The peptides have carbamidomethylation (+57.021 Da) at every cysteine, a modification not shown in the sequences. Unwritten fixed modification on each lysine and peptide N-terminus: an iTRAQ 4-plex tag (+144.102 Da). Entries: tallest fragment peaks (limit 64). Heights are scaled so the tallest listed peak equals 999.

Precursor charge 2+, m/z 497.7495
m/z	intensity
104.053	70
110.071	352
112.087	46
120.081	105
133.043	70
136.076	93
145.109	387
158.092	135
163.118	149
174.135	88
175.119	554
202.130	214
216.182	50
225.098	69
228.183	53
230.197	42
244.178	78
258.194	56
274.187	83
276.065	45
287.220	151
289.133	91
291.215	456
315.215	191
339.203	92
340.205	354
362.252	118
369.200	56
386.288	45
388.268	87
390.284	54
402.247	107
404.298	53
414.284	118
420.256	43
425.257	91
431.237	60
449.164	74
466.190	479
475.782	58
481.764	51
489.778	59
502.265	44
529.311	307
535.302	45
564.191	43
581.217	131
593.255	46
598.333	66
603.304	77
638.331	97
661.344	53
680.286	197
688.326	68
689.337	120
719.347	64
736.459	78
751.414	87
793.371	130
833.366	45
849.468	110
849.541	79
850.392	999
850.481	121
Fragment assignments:
- 104.05: immonium M
- 112.09: immonium R-17
- 133.04: immonium C(cam)
- 145.11: tag ion
- 158.09: y1-17
- 174.14: a1
- 175.12: y1
- 202.13: b1
- 287.22: a2
- 289.13: y2-17
- 315.22: b2
- 386.29: a3
- 414.28: b3
- 449.16: y3-17
- 466.19: y3
- 529.31: b4
- 564.19: y4-17
- 581.22: y4
- 661.34: a5
- 680.29: y5
- 689.34: b5
- 793.37: y6
Assignment: GIVDCMR (99%)
Chemical formula: C37[13C]3H71N12[15N]O12S2 | Precursor mass error: -1.3 ppm | Precursor neutral mass: 993.484 Da | Order not fixed by the main ion series: none

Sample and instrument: Sample origin: Mus musculus. Conditions of this sample: material: sperm; itraq mix: Cmtm4 knockout and wild type. Digestion enzyme: trypsin. Spectra were acquired on Q Exactive.